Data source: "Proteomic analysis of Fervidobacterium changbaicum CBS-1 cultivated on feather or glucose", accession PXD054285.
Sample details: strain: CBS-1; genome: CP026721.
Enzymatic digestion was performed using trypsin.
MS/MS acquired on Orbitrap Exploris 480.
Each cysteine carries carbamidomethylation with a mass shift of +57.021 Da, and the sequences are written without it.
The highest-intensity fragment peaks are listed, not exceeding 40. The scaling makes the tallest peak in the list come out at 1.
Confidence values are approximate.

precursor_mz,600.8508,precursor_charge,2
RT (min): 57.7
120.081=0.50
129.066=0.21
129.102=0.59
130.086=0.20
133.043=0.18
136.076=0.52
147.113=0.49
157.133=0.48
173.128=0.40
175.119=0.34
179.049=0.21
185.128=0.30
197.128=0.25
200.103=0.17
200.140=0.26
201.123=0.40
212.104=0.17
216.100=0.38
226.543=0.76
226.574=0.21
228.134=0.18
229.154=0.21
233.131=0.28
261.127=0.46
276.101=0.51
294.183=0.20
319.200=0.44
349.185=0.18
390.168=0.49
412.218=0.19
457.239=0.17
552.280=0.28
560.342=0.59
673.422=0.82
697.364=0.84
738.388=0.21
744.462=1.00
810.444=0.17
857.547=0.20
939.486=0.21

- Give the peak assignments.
  129.066 b2, 129.102 y1-18, 130.086 y1-17, 147.113 y1, 200.140 y2-18, 201.123 y2-17, 212.104 b3-18, 319.200 y3, 457.239 b5, 560.342 y6, 673.422 y7, 744.462 y8, 857.547 y9

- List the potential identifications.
  GATNLAIGAITAK
Confidence in the match: confident
Other contenders: none found

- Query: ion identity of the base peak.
  That's y8 at m/z 744.462, in other words the last 8 residues (AIGAITAK), charge 1+.